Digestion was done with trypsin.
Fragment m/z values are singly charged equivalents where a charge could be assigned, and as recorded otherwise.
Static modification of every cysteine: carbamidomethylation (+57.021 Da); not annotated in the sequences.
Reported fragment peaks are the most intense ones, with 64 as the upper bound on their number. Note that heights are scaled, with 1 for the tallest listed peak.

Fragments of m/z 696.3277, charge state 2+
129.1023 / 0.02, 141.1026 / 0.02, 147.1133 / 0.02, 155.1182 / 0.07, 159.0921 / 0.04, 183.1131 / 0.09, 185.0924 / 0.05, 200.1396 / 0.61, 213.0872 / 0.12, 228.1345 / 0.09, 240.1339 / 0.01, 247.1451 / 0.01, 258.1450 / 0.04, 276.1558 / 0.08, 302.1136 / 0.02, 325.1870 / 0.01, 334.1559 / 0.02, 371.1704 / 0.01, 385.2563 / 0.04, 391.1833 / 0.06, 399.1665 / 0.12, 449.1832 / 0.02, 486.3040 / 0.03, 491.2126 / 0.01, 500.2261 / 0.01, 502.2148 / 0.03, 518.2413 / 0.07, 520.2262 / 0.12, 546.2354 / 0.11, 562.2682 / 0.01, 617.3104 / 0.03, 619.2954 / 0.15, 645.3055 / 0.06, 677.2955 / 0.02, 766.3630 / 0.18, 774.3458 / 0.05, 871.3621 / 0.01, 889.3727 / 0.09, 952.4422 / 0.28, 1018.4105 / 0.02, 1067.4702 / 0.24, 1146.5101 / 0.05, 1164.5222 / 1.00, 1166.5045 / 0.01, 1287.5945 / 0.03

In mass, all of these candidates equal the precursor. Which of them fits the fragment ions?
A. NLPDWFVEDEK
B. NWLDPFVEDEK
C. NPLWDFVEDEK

A = NLPDWFVEDEK.

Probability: 99%
Annotation:
147.1133,y1
276.1558,y2
391.1833,y3
520.2262,y4
619.2954,y5
766.3630,y6
952.4422,y7
1067.4702,y8
1164.5222,y9
228.1345,b2
325.1870,b3
129.1023,y1-18
258.1450,y2-18
502.2148,y4-18
1146.5101,y9-18
200.1396,a2
185.0924,internal PD-28
213.0872,internal PD
247.1451,internal FV
302.1136,internal DW
334.1559,internal WF
399.1665,internal PDW
449.1832,internal DWF
491.2126,internal FVED
546.2354,internal PDWF
562.2682,internal WFVE
645.3055,internal PDWFV
774.3458,internal PDWFVE
159.0921,immonium W